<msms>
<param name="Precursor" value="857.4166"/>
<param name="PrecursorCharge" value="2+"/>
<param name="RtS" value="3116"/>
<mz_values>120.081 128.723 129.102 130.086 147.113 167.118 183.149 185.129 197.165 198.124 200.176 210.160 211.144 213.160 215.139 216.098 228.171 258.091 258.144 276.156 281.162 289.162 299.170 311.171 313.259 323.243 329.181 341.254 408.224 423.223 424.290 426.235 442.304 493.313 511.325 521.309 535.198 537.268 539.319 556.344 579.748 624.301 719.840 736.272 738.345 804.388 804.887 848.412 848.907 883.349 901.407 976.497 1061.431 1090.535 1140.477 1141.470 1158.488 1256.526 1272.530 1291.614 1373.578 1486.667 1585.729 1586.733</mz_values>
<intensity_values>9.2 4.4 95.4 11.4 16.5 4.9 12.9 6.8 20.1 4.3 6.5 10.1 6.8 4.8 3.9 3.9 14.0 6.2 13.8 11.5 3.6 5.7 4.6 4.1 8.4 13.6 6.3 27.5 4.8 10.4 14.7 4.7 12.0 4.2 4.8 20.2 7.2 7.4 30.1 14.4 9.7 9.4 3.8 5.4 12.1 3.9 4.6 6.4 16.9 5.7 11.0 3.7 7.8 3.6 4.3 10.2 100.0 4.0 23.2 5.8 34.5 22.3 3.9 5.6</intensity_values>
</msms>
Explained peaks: [(147.113, "y(1)"), (276.156, "y(2)"), (423.223, "y(3)"), (537.268, "y(4)"), (624.301, "y(5)"), (738.345, "y(6)"), (901.407, "y(7)"), (1061.431, "y(8)"), (1158.488, "y(9)"), (579.748, "y(9)^2"), (1272.530, "y(10)"), (1373.578, "y(11)"), (1486.667, "y(12)"), (1585.729, "y(13)"), (228.171, "b(2)"), (341.254, "b(3)"), (442.304, "b(4)"), (556.344, "b(5)"), (976.497, "b(8)"), (1090.535, "b(9)"), (1291.614, "b(11)"), (719.840, "b(12)^2"), (129.102, "y(1)-18"), (130.086, "y(1)-17"), (258.144, "y(2)-18"), (1140.477, "y(9)-18"), (1141.470, "y(9)-17"), (210.160, "b(2)-18"), (211.144, "b(2)-17"), (323.243, "b(3)-18"), (424.290, "b(4)-18"), (539.319, "b(5)-17"), (200.176, "a(2)"), (313.259, "a(3)"), (848.412, "parent-18^2"), (848.907, "parent-17^2"), (213.160, "internal VI"), (215.139, "internal IT"), (216.098, "internal TN"), (258.091, "internal PC(cam)"), (311.171, "internal ITN-18"), (329.181, "internal ITN"), (426.235, "internal ITNP"), (535.198, "internal NPC(cam)Y"), (736.272, "internal PC(cam)YNSN"), (120.081, "F immonium"), (1586.733, "y(13) isotope")]
Peptide: KVITNPC(cam)YNSNFEK
Confidence in the match: near certain
PTMs: carbamidomethylation on C7; Explained intensity: 85%; Bond coverage: 13 of 13; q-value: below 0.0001; Protein: Uncharacterized protein (NEMVEDRAFT_v1g236715, A7RX67); Position in protein: 247-260

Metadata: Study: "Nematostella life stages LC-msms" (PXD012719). This one is from Nematostella vectensis. Protein cleavage by trypsin. Instrument and fragmentation method: Q Exactive, HCD.